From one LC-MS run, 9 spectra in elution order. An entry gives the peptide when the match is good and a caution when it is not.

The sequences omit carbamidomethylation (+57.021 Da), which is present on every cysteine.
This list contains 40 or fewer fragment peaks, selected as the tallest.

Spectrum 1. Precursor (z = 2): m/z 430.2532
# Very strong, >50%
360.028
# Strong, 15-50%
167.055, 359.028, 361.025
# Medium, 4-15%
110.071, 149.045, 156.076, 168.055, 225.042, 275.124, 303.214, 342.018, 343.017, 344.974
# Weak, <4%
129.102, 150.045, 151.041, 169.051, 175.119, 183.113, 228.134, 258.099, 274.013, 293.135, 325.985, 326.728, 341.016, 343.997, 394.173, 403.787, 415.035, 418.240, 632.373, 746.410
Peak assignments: {"y(1)": 175.12, "b(2)": 228.13, "y(2)": 303.21, "y(3)": 418.24, "y(5)": 632.37, "y(6)": 746.41}
Proposed sequence: LNTIDKR, probability 90%

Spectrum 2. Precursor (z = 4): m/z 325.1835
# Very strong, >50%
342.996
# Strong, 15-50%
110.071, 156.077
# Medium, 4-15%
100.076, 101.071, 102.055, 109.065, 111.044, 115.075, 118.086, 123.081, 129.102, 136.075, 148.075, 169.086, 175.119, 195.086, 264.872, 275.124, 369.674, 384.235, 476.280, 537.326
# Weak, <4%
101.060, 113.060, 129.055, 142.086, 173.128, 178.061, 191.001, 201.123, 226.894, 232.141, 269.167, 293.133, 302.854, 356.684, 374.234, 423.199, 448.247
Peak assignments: {"a(2)": 101.07, "Imm-E": 102.06, "Imm-H": 110.07, "y(1)-18": 129.10, "y(4)^2+": 269.17, "y(6)^2+": 374.23, "y(4)": 537.33}
Proposed sequence: GAGHEVPLHRPK, probability 60%; or another sequence or form, probability 40%

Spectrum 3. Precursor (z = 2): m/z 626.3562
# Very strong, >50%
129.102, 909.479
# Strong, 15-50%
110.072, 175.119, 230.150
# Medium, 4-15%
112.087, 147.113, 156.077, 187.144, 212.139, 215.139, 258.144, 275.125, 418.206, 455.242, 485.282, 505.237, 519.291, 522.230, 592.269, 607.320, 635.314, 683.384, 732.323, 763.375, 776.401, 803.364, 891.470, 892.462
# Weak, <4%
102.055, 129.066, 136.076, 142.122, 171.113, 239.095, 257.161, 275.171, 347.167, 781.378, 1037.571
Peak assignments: {"Imm-E": 102.06, "Imm-H": 110.07, "y(1)-18": 129.10, "y(1)": 147.11, "a(2)": 187.14, "b(2)": 215.14, "y(2)-18": 257.16, "y(2)-17": 258.14, "y(2)": 275.17, "y(8)^2+": 455.24, "y(9)^2+": 519.29, "internal PETGH": 522.23, "internal PETGHL": 635.31, "y(6)": 683.38, "y(8)-18": 891.47, "y(8)": 909.48, "y(9)": 1037.57}
Proposed sequence: LTKPETGHLQK, probability 99%

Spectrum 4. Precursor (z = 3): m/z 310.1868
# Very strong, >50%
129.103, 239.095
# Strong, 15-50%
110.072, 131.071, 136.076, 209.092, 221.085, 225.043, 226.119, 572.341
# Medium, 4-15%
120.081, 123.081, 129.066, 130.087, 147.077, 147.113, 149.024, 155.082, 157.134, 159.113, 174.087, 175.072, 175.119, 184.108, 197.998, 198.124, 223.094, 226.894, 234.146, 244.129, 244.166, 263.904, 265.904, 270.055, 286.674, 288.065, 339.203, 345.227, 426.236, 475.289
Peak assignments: {"y(1)-18": 129.10, "y(1)-17": 130.09, "y(1)": 147.11, "y(2)": 234.15, "y(6)^2+": 286.67, "b(3)-18": 339.20, "y(5)": 475.29, "y(6)": 572.34}
Proposed sequence: IDKPGALSK, probability 99%

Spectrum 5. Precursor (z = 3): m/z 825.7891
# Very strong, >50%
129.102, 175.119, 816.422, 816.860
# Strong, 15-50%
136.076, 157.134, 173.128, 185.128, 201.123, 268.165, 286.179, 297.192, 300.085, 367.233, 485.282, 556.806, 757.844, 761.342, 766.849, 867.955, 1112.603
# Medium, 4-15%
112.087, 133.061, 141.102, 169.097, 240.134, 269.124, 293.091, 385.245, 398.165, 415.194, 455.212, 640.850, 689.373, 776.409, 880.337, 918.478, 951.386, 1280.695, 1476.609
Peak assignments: {"Imm-R-17": 112.09, "internal PA-28": 141.10, "a(2)": 157.13, "internal PA": 169.10, "internal TV-28": 173.13, "y(1)": 175.12, "b(2)": 185.13, "internal TV": 201.12, "internal APA": 240.13, "b(3)-18": 268.17, "b(3)": 286.18, "internal PAK": 297.19, "b(4)-18": 367.23, "b(4)": 385.25, "internal PVEE": 455.21, "y(11)^2+": 556.81, "y(13)^2+": 640.85, "y(8)": 816.42, "y(17)^2+": 867.96, "y(11)": 1112.60, "y(13)": 1280.70}
Proposed sequence: ALTVVEKPVEEPAPAKPASASLDR, probability 90%

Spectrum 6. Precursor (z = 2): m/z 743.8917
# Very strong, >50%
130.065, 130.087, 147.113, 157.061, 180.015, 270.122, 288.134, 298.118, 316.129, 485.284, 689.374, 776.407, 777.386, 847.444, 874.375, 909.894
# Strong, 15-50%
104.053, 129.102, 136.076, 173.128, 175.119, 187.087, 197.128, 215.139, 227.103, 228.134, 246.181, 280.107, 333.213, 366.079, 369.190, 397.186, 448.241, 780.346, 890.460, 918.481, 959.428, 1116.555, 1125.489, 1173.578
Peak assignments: {"y(1)": 175.12, "b(2)-18": 197.13, "b(2)": 215.14, "y(8)": 890.46, "y(10)": 1116.56, "y(11)": 1173.58}
Proposed sequence: LTVGPEITSEEVGR, probability 90%

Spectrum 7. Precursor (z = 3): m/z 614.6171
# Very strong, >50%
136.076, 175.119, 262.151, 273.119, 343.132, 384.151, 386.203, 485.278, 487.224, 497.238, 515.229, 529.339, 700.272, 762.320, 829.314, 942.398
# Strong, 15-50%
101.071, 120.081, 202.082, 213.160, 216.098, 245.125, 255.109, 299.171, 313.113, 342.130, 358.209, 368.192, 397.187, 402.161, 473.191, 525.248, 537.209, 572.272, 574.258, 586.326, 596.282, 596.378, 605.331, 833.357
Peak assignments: {"Imm-Q": 101.07, "Imm-Y": 136.08, "y(1)": 175.12, "b(2)": 216.10, "y(2)-17": 245.13, "y(2)": 262.15, "y(5)-17^2+": 342.13, "y(4)": 537.21, "b(5)": 572.27, "y(5)": 700.27, "y(6)": 829.31, "y(7)": 942.40}
Proposed sequence: NTQEVSQILEYCDSR, probability 99%

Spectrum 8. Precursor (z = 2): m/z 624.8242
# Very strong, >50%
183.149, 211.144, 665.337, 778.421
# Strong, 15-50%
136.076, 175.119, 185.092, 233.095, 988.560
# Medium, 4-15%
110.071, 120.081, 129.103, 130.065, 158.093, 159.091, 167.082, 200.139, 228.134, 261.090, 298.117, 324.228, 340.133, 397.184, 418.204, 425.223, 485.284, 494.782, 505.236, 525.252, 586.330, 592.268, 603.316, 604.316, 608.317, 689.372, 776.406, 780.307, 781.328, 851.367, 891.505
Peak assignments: {"Imm-F": 120.08, "y(1)-17": 158.09, "y(1)": 175.12, "internal PI-28": 183.15, "internal PI": 211.14, "internal IGG": 228.13, "a(2)": 233.10, "b(2)": 261.09, "internal PII": 324.23, "b(3)-18": 340.13, "y(10)^2+": 494.78, "y(6)": 608.32, "y(7)": 665.34, "y(8)": 778.42, "y(9)": 891.51, "y(10)": 988.56}
Proposed sequence: EMPIIGGTGAFR, probability 99%

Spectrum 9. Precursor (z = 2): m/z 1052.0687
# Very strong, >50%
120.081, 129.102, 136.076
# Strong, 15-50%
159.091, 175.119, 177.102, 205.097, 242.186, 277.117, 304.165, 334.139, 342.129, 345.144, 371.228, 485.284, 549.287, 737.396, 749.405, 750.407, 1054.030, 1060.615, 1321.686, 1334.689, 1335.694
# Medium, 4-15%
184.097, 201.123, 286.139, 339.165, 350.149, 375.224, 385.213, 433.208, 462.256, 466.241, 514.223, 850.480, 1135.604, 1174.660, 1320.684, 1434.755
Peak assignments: {"Imm-Y": 136.08, "y(1)": 175.12, "b(2)": 242.19, "b(3)": 371.23, "y(3)": 466.24, "y(6)": 737.40, "y(7)": 850.48, "y(9)": 1060.62, "y(10)": 1174.66, "y(11)": 1334.69, "y(11) isotope": 1335.69}
Proposed sequence: LKEVEAVCNPIITAVYQR, probability 99%

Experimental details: In terms of species, the sample is from Arabidopsis thaliana. The protease used was trypsin. Instrument used: Q Exactive HF-X. Fragmentation used: HCD.